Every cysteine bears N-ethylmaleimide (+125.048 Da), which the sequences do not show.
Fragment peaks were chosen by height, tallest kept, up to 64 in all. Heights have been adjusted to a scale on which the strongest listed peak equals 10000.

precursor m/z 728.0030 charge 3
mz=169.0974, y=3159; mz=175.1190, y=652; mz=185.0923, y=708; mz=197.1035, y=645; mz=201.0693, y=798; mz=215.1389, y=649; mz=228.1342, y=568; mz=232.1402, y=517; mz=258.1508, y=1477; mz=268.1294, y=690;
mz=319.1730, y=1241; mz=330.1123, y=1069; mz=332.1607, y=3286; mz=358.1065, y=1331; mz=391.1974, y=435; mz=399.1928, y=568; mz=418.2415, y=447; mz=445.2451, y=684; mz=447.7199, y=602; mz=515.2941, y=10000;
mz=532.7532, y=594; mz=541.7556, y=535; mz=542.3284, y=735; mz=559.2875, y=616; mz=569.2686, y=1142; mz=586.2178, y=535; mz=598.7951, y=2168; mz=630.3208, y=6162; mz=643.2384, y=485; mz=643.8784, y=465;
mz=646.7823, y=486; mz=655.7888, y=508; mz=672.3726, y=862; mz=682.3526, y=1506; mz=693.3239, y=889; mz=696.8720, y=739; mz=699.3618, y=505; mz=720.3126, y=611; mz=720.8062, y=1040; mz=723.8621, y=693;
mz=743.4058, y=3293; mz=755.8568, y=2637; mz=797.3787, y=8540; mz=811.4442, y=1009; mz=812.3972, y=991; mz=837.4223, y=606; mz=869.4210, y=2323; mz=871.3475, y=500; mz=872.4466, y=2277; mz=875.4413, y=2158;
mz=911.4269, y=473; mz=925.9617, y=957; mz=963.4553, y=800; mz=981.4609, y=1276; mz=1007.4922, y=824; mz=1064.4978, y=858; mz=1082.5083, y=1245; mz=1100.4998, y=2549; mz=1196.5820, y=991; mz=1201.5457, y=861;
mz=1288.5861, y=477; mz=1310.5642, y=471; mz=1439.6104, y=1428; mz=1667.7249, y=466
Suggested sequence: GRPEEIDPSTCEIDPVSGR [0.90]
Mods: only the fixed ones
Formula: C90H144N26O35S
Error: -6.2 ppm
Bond coverage: 14 of 18
Protein: Protein 4.1 homolog (cora, Q9V8R9)
Position in protein: 1248-1266
Taxon: Drosophila melanogaster
Observed mass: 2180.987 Da
Fragment assignments:
  175.1190 y1
  232.1402 y2
  319.1730 y3
  418.2415 y4
  515.2941 y5
  258.1508 y5²⁺
  630.3208 y6
  743.4058 y7
  872.4466 y8
  1100.4998 y9
  1201.5457 y10
  1288.5861 y11
  693.3239 y12²⁺
  569.2686 b5
  682.3526 b6
  797.3787 b7
  399.1928 b7²⁺
  447.7199 b8²⁺
  981.4609 b9
  1082.5083 b10
  541.7556 b10²⁺
  1310.5642 b11
  655.7888 b11²⁺
  1439.6104 b12
  720.3126 b12²⁺
  1667.7249 b14
  197.1035 b2-NH3
  963.4553 b9-H2O
  1064.4978 b10-H2O
  532.7532 b10-H2O²⁺
  646.7823 b11-H2O²⁺
  185.0923 int. PS
  330.1123 int. TC
  358.1065 int. CE
  586.2178 int. CEID
  643.2384 int. PSTCE

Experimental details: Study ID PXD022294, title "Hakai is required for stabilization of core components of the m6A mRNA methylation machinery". Source species: Drosophila melanogaster. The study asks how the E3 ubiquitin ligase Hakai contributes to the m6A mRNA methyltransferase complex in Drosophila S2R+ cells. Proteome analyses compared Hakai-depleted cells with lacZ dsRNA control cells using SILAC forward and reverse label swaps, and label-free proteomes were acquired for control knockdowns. The sample: strain: S2R+; material: cells; genotype: control knockdown (lacZ dsRNA). The peptides come from proteins digested with trypsin. Recorded with HCD fragmentation (instrument: Q Exactive Plus).